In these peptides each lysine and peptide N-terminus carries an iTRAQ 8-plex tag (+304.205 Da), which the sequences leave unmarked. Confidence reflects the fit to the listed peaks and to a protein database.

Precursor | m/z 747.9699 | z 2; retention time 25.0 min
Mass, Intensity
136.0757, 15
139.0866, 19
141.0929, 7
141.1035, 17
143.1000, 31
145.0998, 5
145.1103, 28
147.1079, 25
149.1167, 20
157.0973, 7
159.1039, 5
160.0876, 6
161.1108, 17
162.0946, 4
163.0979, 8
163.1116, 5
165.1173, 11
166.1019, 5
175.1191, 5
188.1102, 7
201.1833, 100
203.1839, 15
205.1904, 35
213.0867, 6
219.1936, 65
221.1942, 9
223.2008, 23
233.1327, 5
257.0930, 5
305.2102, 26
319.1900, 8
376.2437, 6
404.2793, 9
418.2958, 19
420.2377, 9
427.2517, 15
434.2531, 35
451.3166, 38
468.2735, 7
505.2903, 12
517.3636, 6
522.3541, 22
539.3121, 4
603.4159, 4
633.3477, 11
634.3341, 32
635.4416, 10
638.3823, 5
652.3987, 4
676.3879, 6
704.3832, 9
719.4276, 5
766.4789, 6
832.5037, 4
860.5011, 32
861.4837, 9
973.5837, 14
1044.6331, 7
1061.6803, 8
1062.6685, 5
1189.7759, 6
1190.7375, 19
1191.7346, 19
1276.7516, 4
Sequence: EAELLIAK
Assignment confidence: 99%
Monoisotopic mass: 1493.9279 Da
Neutral mass: 1493.925 Da
Annotation: tag ion 305.2102; internal AELL 427.2517; b(1) 434.2531; y(1) 451.3166; b(2) 505.2903; y(2) 522.3541; b(3) 634.3341; y(3) 635.4416; a(5) 832.5037; b(5) 860.5011; b(6) 973.5837; y(7) 1061.6803

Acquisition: Taxon: Acanthochromis polyacanthus. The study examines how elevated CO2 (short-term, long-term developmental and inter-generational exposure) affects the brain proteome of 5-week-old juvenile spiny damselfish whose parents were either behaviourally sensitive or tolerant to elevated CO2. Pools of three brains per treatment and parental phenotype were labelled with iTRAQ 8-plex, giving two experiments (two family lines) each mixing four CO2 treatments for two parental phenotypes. Conditions of this sample: material: whole brain; time: juvenile, 5 weeks old; extract: protein, tryptic peptides, SCX fractionated; mixed channels: control and elevated CO2 (short-term, long-term, inter-generational) for sensitive and tolerant parental phenotypes. enzyme=trypsin. The instrument used was Q Exactive HF.